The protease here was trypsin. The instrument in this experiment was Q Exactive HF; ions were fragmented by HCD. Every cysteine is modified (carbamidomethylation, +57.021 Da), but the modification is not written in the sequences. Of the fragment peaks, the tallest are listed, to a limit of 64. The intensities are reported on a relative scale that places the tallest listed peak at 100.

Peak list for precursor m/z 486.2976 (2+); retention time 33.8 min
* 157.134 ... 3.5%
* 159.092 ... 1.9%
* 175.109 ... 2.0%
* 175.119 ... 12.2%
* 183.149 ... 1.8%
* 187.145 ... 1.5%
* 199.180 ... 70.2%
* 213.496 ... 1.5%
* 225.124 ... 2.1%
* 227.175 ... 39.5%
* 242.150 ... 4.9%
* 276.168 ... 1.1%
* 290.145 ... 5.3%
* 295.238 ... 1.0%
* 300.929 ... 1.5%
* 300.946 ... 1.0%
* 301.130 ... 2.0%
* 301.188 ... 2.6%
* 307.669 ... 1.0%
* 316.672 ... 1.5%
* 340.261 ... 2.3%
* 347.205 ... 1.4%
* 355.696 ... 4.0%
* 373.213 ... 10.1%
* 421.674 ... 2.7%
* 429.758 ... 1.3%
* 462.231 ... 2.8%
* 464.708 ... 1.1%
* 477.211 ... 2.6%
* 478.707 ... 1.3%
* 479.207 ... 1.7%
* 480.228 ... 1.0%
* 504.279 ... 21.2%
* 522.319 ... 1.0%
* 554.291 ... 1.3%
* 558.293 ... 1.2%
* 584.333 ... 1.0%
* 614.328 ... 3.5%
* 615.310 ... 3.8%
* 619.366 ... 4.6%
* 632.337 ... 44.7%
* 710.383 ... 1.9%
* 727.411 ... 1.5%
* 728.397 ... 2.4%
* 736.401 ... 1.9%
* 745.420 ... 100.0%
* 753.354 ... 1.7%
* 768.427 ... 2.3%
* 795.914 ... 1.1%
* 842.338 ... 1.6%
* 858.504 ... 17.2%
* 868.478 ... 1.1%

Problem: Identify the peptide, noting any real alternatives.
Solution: LLLQK(+86.04)DR
Match probability: 90%
Runners-up: -

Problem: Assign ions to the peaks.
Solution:
y1 175.119
a2 199.180
b2 227.175
internal-LQ 242.150
y2 290.145
y4-H2O++ 307.669
y4++ 316.672
b3 340.261
y5++ 373.213
y6++ 429.758
y3 504.279
y4-H2O 614.328
y4-NH3 615.310
y4 632.337
y5-H2O 727.411
y5-NH3 728.397
y5 745.420
y6 858.504

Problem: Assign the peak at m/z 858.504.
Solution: What appears at m/z 858.504 is y6, namely the last 6 residues (LLQKDR), charge 1+.

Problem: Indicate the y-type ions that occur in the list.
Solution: y1, y2, y3, y4, y5 and y6.

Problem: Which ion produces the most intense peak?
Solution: At m/z 745.420 the ion is y5, which denotes the last 5 residues (LQKDR), charge 1+.

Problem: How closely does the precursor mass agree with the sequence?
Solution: Error in ppm: -0.5 (calculated m/z 486.2978).